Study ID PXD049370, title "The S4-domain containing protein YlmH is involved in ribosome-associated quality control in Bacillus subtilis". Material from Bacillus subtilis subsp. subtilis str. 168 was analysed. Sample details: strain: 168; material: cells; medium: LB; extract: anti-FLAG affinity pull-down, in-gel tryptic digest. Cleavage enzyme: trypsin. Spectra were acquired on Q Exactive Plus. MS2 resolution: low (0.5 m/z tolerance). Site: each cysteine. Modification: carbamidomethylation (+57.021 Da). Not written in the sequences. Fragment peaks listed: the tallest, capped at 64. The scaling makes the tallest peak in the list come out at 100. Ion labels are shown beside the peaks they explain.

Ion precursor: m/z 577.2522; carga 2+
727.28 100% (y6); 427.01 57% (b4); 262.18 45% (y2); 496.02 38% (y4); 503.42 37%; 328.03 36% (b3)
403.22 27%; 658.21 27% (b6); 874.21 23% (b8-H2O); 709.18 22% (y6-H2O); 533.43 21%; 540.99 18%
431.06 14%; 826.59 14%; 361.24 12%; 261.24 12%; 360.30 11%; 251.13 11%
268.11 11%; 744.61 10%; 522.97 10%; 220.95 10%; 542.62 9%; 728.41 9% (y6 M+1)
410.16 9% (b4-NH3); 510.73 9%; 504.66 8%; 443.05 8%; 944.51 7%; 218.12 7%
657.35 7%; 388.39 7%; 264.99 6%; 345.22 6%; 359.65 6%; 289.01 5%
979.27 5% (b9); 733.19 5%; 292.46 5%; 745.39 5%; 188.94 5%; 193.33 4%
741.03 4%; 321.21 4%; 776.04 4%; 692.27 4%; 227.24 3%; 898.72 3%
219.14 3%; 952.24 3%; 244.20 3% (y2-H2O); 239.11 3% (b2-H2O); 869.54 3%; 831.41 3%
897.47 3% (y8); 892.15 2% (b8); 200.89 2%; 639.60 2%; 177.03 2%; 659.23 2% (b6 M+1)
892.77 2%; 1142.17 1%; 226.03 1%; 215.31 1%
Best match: (fo)-LDAVCASM(ox)SR
P(correct): 90%
PTMs: formylation on the N-terminus and oxidation on M8
Elemental formula: C44H76N14O18S2
Calculated monoisotopic mass: 1152.4903 Da
Precursor mass error: -0.4 ppm
Matched intensity: 51%
Backbone bonds with an ion: 6 of 9
Species: Bacillus subtilis
Order not shown by the fragments: L1-D2, C5-A6, S7-M8